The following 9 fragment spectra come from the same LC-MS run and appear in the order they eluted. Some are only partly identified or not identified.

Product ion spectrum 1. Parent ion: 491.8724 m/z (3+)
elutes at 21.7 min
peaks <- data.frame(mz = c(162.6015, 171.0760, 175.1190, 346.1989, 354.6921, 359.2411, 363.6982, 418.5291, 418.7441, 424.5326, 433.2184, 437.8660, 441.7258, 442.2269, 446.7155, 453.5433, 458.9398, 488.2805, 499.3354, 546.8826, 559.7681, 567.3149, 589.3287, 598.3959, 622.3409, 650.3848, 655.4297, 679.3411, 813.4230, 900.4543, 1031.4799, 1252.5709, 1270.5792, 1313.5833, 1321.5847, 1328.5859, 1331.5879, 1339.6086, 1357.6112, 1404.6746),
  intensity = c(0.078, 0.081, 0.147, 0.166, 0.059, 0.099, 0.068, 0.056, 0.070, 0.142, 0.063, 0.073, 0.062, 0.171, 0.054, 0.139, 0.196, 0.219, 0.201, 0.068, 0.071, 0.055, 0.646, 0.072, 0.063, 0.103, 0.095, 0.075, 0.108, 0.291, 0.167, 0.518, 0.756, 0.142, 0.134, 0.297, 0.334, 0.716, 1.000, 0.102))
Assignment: S(+79.97)TSSMSSHTELAR
Match confidence: possible, 55%
Also possible: ST(+79.97)SSMSSHTELAR (unlikely, 30%); STS(+79.97)SMSSHTELAR (unlikely, 10%)
The doubt is over which residue is modified.
Neutral mass: 1472.595 Da
Interpreted peaks, taking the likeliest candidate: {"b2-H3PO4": 171.0760, "y1": 175.1190, "y6-H2O++": 354.6921, "y3": 359.2411, "y6++": 363.6982, "y8-H2O++": 441.7258, "y4": 488.2805, "y10++": 559.7681, "y5": 589.3287, "y7": 813.4230, "y8": 900.4543, "y9": 1031.4799}

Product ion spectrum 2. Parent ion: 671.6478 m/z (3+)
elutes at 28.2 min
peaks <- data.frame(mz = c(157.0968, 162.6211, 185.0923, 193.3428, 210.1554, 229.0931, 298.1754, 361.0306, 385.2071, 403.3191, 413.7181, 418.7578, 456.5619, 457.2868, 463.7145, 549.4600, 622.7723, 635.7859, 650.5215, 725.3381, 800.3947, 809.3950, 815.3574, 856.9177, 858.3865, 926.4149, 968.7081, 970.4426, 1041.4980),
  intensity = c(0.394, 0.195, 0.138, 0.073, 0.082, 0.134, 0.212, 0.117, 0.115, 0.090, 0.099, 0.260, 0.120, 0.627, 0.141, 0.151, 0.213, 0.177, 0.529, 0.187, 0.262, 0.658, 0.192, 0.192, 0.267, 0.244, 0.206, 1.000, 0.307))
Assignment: SPLSETQGGSVSSATS(+79.97)PGRK
Match confidence: likely, 80%
Neutral mass: 2011.922 Da
Interpreted peaks: {"a2": 157.0968, "b2": 185.0923, "b3": 298.1754, "b4": 385.2071, "y4": 457.2868, "y13++": 635.7859, "y6": 725.3381, "y17-H3PO4++": 809.3950, "y17++": 858.3865, "b10-H2O": 926.4149, "y9": 970.4426}

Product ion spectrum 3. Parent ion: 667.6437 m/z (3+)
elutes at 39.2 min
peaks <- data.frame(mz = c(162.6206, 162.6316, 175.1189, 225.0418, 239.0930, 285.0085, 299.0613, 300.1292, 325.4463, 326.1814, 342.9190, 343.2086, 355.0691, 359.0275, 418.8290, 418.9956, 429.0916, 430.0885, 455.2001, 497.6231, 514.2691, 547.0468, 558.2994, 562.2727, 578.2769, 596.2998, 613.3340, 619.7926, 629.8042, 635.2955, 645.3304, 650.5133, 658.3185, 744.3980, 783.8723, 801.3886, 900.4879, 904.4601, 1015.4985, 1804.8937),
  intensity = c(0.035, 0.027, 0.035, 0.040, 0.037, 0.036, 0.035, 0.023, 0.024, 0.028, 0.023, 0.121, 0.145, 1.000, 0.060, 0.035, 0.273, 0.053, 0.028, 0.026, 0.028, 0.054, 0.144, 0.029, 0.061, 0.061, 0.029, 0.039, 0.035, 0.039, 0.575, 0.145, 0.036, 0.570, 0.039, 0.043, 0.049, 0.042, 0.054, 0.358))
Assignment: GGGQSWGNNQDGVVSSQPAR
Match confidence: probable, 90%
Error: -0.2 ppm
Neutral mass: 1999.909 Da
Interpreted peaks: {"y1": 175.1189, "b4": 300.1292, "y3-NH3": 326.1814, "y3": 343.2086, "y5": 558.2994, "y6": 645.3304, "y7": 744.3980, "y9": 900.4879}

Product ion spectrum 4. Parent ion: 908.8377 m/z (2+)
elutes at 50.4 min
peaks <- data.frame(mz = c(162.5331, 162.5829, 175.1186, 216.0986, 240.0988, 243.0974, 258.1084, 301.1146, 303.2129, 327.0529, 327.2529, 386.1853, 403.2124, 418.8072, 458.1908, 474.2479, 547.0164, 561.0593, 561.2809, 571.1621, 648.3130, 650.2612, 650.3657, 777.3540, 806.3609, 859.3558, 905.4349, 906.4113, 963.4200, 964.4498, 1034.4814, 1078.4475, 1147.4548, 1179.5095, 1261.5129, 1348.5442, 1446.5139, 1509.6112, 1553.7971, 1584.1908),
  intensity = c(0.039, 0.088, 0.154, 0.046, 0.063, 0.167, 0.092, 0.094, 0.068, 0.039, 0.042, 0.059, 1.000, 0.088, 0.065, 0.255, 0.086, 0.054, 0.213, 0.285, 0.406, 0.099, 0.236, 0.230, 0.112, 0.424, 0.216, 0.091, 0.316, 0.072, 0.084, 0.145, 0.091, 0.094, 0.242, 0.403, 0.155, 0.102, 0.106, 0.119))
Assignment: (+42.01)-AEQSNS(+79.97)DGEESSAPMR
Match confidence: confident, 99%
Error: -0.6 ppm
Neutral mass: 1815.661 Da
Interpreted peaks: {"y1": 175.1186, "int QS": 216.0986, "int EQ-H2O": 240.0988, "b2": 243.0974, "int EQ": 258.1084, "y3-NH3": 386.1853, "y3": 403.2124, "b4": 458.1908, "y4": 474.2479, "y5": 561.2809, "y6": 648.3130, "y7": 777.3540, "y9": 963.4200, "y10": 1078.4475, "y12-H3PO4": 1261.5129, "y13-H3PO4": 1348.5442, "y13": 1446.5139}

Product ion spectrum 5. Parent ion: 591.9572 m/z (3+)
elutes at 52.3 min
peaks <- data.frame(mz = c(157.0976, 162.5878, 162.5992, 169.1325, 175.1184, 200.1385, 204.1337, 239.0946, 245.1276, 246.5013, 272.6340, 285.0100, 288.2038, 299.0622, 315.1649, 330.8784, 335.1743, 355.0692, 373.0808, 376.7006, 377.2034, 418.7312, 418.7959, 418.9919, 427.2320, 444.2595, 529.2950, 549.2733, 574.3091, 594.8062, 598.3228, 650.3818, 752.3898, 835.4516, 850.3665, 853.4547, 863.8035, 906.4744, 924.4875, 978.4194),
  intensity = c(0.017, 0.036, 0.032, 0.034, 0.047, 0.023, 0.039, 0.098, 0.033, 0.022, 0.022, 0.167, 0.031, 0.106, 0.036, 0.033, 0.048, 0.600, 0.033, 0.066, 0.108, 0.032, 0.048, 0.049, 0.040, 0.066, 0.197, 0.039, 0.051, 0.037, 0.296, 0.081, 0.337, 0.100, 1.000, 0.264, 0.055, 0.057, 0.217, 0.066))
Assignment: KAPFPGPTGAPGS(+79.97)PVEGK
Match confidence: probable, 90%
Error: -0.0 ppm
Neutral mass: 1772.850 Da
Interpreted peaks: {"b2": 200.1385, "y2": 204.1337, "int PF": 245.1276, "y3-H2O": 315.1649, "y8-H3PO4++": 376.7006, "b9++": 427.2320, "b4": 444.2595, "y5": 529.2950, "y8-H3PO4": 752.3898, "b9-H2O": 835.4516, "y8": 850.3665, "b9": 853.4547, "b10-H2O": 906.4744, "b10": 924.4875, "y10": 978.4194}

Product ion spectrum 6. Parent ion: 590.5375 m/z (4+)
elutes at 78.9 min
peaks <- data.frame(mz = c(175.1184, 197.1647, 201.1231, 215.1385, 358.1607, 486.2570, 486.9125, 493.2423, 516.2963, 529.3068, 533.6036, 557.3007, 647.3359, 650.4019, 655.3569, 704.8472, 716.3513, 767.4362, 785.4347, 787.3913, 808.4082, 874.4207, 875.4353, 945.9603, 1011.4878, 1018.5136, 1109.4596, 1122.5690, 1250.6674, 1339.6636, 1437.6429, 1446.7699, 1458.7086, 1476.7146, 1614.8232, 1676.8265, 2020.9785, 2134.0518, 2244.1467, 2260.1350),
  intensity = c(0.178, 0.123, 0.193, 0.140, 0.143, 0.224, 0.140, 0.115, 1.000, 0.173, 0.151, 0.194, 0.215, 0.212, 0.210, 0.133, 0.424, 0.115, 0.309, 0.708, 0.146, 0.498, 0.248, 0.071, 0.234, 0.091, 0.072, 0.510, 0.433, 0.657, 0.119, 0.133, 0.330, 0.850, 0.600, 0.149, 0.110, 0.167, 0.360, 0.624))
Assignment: KLEDVSIHSIQHSAS(+79.97)MPLMR
Match confidence: confident, 98%
Error: -0.7 ppm
Neutral mass: 2358.121 Da
Interpreted peaks: {"y1": 175.1184, "int SI": 201.1231, "int LED": 358.1607, "b4": 486.2570, "y4": 516.2963, "y5": 647.3359, "y6-H3PO4": 716.3513, "b7-H2O": 767.4362, "b7": 785.4347, "y7-H3PO4": 787.3913, "y8-H3PO4": 874.4207, "y17-H3PO4++": 945.9603, "y9-H3PO4": 1011.4878, "y9": 1109.4596, "b11": 1250.6674, "y12-H3PO4": 1339.6636, "y12": 1437.6429, "y13-H3PO4": 1476.7146, "b15-H3PO4": 1614.8232, "y15-H3PO4": 1676.8265}

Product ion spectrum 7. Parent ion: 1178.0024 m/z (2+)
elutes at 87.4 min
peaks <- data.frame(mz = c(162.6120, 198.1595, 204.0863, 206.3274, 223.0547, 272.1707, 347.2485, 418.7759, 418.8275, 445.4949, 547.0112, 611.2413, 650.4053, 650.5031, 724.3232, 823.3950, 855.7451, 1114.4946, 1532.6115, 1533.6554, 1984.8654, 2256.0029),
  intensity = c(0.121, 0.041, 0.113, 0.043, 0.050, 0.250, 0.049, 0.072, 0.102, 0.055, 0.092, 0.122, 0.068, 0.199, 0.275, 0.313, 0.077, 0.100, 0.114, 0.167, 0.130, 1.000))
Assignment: TDHGAEIVYQSPDISMDGS(+79.97)PR
Match confidence: likely, 70%
Also possible: TDHGAEIVYQS(+79.97)PDISMDGSPR (unlikely, 10%); TDHGAEIVYQSPDIS(+79.97)MDGSPR (unlikely, 10%)
The doubt is over which residue is modified.
Neutral mass: 2353.990 Da
Interpreted peaks, taking the likeliest candidate: {"y2": 272.1707, "b6": 611.2413, "b7": 724.3232, "b8": 823.3950, "y13": 1532.6115}

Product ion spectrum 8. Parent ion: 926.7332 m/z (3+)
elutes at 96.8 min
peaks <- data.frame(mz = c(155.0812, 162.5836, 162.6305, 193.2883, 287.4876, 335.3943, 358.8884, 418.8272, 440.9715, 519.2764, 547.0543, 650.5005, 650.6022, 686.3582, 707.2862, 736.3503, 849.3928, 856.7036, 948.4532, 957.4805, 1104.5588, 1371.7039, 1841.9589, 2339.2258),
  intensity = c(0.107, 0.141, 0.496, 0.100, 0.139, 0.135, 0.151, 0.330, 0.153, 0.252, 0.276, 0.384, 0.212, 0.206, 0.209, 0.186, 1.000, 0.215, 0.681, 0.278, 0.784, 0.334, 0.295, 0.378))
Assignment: S(+79.97)SSTEEPYTTDEPGLGVVSDQPSSTK
Match confidence: unlikely, 15%
Also possible: SSS(+79.97)TEEPYTTDEPGLGVVSDQPSSTK (unlikely, 10%); SS(+79.97)STEEPYTTDEPGLGVVSDQPSSTK (unlikely, 10%); SSST(+79.97)EEPYTTDEPGLGVVSDQPSSTK (unlikely, 5%)
The doubt is over which residue is modified.
Neutral mass: 2777.178 Da
Interpreted peaks, taking the likeliest candidate: {"int PG": 155.0812, "y5": 519.2764, "y14++": 686.3582, "int PYTTDE": 707.2862, "y8": 849.3928, "y9": 948.4532, "y11": 1104.5588, "y14": 1371.7039}

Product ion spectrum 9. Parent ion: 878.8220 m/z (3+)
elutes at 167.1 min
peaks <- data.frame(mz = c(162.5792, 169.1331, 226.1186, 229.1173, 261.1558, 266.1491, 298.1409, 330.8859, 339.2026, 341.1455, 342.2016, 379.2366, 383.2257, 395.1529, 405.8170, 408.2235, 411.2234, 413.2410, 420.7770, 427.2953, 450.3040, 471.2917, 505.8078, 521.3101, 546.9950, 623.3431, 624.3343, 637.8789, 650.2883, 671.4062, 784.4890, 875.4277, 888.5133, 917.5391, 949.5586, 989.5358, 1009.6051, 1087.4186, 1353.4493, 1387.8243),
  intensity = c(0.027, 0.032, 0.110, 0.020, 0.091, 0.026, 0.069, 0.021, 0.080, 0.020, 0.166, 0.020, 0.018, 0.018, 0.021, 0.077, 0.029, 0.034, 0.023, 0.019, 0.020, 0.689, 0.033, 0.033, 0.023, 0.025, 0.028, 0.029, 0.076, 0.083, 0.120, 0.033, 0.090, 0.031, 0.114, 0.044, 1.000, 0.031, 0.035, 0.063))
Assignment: LDILANPEAIVLS(+79.97)PVPQLSIPINK
Match confidence: probable, 90%
Error: -0.1 ppm
Neutral mass: 2633.444 Da
Interpreted peaks: {"int PQ": 226.1186, "b2": 229.1173, "y2": 261.1558, "int PEA": 298.1409, "int PQL": 339.2026, "int NPE": 341.1455, "b3": 342.2016, "int PEAI": 411.2234, "int DILA": 413.2410, "y4": 471.2917, "b6-NH3": 623.3431, "y12-H3PO4++": 637.8789, "y6": 671.4062, "y7": 784.4890, "y18-NH3++": 989.5358, "y9": 1009.6051, "y13-H3PO4": 1387.8243}

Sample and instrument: The biological material was derived from Carassius carassius. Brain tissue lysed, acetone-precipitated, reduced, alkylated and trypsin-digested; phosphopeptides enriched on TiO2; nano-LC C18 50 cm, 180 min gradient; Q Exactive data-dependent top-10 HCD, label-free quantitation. Sample details: material: brain; extract: phosphopeptides (TiO2 enrichment). Proteolytic enzyme: trypsin. Instrument = Q Exactive.